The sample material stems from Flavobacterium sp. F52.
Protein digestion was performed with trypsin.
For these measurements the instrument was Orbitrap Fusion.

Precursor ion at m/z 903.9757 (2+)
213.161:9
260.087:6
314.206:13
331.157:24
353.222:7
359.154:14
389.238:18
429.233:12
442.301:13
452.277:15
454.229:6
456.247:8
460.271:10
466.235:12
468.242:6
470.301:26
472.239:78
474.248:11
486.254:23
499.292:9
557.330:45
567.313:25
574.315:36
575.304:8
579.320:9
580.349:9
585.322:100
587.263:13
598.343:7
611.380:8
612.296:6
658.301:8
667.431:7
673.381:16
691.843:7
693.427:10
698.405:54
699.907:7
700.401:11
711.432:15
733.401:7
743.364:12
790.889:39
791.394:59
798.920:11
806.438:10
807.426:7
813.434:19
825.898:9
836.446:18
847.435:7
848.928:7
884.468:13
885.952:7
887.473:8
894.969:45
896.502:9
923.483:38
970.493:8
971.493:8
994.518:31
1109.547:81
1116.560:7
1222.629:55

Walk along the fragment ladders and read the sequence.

The uncharged mass of the precursor at m/z 903.9757 (2+) is 1805.937 Da.

y ions read from the C-terminal end; the starting point is water plus a proton (19.018):
y? 389.238: +370.220 = a gap, left open
y? 460.271: +71.033 = A
y? 574.315: +114.044 = N
y? 673.381: +99.066 = V
y? 836.446: +163.065 = Y
y? 923.483: +87.037 = S
y? 994.518: +71.035 = A
y? 1109.547: +115.029 = D
y? 1222.629: +113.082 = L/I
The gap from the last y ion to the whole peptide (MH+) is 584.32, which corresponds to a gap, left open

b-ion series, N-terminus onward, starting at 1.007 (a proton):
b? 314.206: +313.199 = a gap, left open
b? 429.233: +115.027 = D
b? 486.254: +57.021 = G
b? 585.322: +99.068 = V
b? 698.405: +113.083 = L/I
b? 813.434: +115.029 = D
b? 884.468: +71.034 = A
b? 971.493: +87.025 = S

Result: [gap 313.199]DGVLDASYVNA[gap 370.220], incomplete where a mass is shown. Each L may be isoleucine.

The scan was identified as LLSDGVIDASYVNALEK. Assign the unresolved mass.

LLS accounts for the 313.199 gap (calc. 313.200).
LEK accounts for the 370.220 gap (calc. 370.222).
Whole peptide: calculated 1805.941 Da, measured 1805.937.

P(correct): 99%
Fragment ions:
585.322: b6
1109.547: y10
791.394: y15++ isotope
1222.629: y11
698.405: b7
894.969: precursor-H2O++
557.330: a6
790.889: y15++
923.483: y8
574.315: y5
994.518: y9
567.313: b6-H2O
486.254: b5
813.434: b8
389.238: y3
836.446: y7
673.381: y6
359.154: SDGV internal
884.468: b9
314.206: b3
429.233: b4
460.271: y4
213.161: VI internal
971.493: b10
1116.560: b11-H2O
847.435: y16++
468.242: b5-H2O
260.087: SDG internal